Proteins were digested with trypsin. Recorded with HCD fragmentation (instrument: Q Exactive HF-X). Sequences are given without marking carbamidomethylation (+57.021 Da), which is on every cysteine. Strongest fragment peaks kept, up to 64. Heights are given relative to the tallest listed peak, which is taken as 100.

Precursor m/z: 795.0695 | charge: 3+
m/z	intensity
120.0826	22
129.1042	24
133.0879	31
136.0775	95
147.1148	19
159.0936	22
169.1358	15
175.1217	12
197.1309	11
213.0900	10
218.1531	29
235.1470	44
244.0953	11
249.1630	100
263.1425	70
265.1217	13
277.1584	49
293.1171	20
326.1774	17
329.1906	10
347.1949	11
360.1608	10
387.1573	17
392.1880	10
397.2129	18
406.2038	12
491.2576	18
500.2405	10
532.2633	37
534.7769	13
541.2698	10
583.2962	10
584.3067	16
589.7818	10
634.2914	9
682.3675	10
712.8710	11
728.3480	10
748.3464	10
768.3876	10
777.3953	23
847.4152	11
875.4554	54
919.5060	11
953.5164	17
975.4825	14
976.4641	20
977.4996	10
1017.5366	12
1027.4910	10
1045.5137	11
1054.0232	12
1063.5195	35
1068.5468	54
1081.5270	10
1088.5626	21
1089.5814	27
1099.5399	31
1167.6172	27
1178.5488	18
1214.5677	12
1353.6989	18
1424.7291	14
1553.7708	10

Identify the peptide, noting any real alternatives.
{"IYENNPVEAWVN[Deamidated]HDQLLEAK": "99%"}

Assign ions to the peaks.
* 249.16 = a2
* 136.08 = imm. Y
* 1068.55 = y9
* 875.46 = y15 2+
* 277.16 = b2
* 218.15 = y2
* 1167.62 = y10
* 129.10 = y1-H2O
* 777.40 = y13 2+
* 159.09 = imm. W
* 293.12 = int(YE)
* 147.11 = y1
* 1353.70 = y11
* 397.21 = int(PVEA)
* 953.52 = y8
* 326.18 = int(PVE)
* 584.31 = y10 2+
* 169.14 = int(PV-CO)
* 1424.73 = y12
* 265.12 = int(YE-CO)
* 534.78 = y9 2+
* 1054.02 = y18 2+
* 406.20 = b3
* 1045.51 = y18-NH3 2+
* 347.19 = y3
* 197.13 = int(PV)
* 712.87 = y12 2+
* 244.10 = int(EN)
* 768.39 = y13-H2O 2+
* 1553.77 = y13
* 682.37 = int(PVEAWV)
* 583.30 = int(PVEAW)
* 634.29 = b5

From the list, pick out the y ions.
y1, y2, y3, y8, y9, y10, y11, y12, y13, y15 and y18.

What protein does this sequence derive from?
Aminopeptidase (CKN69_01890, A0A2R7ZYV4, Carnobacterium divergens), residues 182 to 201 (not unique: other genes encoding it, 1).